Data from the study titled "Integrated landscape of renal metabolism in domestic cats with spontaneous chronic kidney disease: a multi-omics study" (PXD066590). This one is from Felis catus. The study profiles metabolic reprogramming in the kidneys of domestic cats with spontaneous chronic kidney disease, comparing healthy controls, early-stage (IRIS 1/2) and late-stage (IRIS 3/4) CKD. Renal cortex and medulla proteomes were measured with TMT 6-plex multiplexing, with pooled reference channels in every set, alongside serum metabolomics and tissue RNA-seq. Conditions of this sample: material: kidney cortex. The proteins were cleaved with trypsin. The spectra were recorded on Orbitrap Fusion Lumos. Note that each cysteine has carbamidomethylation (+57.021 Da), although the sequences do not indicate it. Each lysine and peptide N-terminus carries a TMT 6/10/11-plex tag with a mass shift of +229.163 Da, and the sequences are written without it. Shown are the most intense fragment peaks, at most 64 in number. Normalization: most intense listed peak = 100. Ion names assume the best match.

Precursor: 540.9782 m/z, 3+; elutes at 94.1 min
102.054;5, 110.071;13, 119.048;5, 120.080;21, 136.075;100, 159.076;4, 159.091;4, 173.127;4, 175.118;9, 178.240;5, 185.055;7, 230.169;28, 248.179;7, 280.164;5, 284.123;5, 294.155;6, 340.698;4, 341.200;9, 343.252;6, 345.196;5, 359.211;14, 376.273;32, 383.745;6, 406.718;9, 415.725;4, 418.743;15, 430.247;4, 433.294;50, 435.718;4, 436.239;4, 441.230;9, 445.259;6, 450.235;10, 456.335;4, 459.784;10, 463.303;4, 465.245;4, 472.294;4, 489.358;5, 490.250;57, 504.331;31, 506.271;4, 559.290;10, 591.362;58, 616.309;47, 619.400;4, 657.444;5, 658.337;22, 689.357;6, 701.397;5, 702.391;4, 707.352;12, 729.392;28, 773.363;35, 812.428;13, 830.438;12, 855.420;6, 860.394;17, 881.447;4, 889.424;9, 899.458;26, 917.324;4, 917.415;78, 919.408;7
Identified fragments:
376.273,y1
433.294,y2
504.331,y3
591.362,y4
345.196,b1
559.290,b3
616.309,b4
729.392,b5
830.438,b6
812.428,b6-18
899.458,b7-18
701.397,a5
230.169,intact tag
Peptide call: DVDGLTSISAGK [0.99]
Modifications: only the fixed ones | Precursor mass error: -0.5 ppm | Matched intensity: 36% | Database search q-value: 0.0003 | From protein: C-1-tetrahydrofolate synthase, cytoplasmic (MTHFD1, A0ABI8A560) | Neutral mass: 1619.913 Da | Residues the ladder does not order: V2-D3, S7-I8